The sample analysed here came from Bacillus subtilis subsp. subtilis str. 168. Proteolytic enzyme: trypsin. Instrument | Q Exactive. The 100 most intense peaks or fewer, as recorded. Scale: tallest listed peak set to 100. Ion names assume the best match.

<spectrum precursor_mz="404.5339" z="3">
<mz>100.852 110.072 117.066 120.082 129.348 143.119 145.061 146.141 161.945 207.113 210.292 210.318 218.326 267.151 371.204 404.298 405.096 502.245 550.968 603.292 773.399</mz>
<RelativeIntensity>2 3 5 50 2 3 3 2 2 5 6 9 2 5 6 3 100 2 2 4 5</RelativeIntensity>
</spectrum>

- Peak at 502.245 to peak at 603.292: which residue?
  The residue matching the gap of 101.047 is threonine (T), residue mass 101.048.

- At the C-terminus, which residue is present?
  The residue is lysine (K).

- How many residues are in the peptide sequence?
  Number of residues: 11.

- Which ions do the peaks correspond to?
  371.20 y3
502.25 y4
603.29 y5
773.40 y7
145.06 b2
117.07 a2
110.07 imm(H)
120.08 imm(F)

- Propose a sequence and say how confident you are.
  {"GSFFGLTMSHK": "99%"}

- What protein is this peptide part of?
  Gluconokinase (gntK, P12011), residues 363 to 373.